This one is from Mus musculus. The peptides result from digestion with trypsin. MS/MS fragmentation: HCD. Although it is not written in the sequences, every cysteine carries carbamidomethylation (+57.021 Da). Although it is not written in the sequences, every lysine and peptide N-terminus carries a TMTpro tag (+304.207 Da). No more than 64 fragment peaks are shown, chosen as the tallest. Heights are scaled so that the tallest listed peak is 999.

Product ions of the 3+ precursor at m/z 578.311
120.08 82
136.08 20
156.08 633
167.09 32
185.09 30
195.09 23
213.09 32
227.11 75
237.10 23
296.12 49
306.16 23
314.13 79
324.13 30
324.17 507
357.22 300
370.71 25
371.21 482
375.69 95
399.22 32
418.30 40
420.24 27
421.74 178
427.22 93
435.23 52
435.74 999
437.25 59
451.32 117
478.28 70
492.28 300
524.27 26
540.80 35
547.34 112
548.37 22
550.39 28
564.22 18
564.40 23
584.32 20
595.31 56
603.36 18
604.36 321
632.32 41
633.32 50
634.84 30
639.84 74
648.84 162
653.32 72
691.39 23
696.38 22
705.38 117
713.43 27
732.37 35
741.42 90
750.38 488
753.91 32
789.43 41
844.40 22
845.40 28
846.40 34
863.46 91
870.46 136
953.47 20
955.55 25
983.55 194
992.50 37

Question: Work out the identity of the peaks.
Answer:
156.08: y_1+
167.09: int(GH-CO)
185.09: int(PS)
195.09: int(GH)
227.11: y_2+
296.12: int(PSE-H2O)
306.16: y_3-H2O+
314.13: int(PSE)
324.13: int(EGH)
324.17: y_3+
371.21: b_4++
375.69: y_7++
418.30: b_1+
427.22: int(ELPS)
435.74: b_5++
437.25: y_4+
492.28: b_6++
524.27: int(PSELP)
540.80: b_7++
547.34: b_2+
584.32: b_8++
595.31: int(PSELPA)
604.36: b_3+
639.84: b_9-H2O++
648.84: b_9++
653.32: y_6+
696.38: b_10-H2O++
705.38: b_10++
713.43: a_4+
732.37: y_7-H2O+
741.42: b_4+
750.38: y_7+
753.91: b_11++
789.43: b_12++
863.46: y_8+
870.46: b_5+
955.55: a_6+
983.55: b_6+
992.50: y_9+

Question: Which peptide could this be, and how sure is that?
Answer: LEGHELPSELPAH
Confidence: very strong, 99%

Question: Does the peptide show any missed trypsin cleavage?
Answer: Missed cleavages: none.

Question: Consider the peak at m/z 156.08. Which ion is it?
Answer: m/z 156.08 corresponds to y_1+, i.e. the last residue (H), charge 1+.

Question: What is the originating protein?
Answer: EH domain-containing protein 3 (Ehd3, Q9QXY6), residues 512 to 524.